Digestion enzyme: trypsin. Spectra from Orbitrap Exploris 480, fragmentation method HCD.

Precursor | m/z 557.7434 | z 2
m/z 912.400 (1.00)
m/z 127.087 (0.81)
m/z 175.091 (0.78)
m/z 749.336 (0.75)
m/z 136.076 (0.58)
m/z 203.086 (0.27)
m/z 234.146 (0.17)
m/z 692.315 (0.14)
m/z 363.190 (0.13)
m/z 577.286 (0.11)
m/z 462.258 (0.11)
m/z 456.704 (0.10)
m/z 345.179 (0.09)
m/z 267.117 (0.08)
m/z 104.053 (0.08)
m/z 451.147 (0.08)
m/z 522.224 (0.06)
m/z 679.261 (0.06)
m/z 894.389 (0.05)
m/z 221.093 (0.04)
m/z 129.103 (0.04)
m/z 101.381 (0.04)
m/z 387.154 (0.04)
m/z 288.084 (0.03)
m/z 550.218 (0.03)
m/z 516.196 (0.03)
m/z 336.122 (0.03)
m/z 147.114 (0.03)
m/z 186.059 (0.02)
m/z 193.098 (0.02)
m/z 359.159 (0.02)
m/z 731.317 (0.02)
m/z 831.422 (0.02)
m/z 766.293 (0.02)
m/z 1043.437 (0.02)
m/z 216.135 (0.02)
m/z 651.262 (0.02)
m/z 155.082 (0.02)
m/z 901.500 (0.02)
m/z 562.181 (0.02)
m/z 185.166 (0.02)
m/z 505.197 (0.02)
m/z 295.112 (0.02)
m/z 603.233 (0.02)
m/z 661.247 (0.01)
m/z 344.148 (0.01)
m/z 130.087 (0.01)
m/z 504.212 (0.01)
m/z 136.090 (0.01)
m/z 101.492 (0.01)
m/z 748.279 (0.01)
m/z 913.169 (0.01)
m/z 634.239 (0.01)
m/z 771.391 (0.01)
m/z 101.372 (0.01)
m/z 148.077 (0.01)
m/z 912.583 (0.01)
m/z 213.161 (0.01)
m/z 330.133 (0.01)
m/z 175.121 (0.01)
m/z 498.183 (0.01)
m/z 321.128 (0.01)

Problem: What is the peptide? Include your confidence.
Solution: {"AMYGDDVESK": 0.99}

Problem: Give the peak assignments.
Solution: imm. M (104.053); y1-H2O (129.103); y1-NH3 (130.087); imm. Y (136.076); y1 (147.114); a2 (175.091); int. YG-CO (193.098); b2 (203.086); y2-H2O (216.135); int. YG (221.093); y2 (234.146); int. MY-CO (267.117); int. GDD (288.084); int. MY (295.112); int. DDV (330.133); int. YGD (336.122); int. DVE (344.148); y3-H2O (345.179); y3 (363.190); int. GDDV (387.154); int. YGDD (451.147); y8++ (456.704); y4 (462.258); y9++ (522.224); y5 (577.286); y6 (692.315); y7 (749.336); y8-H2O (894.389); y8 (912.400); y9 (1043.437)

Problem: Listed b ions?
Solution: b2.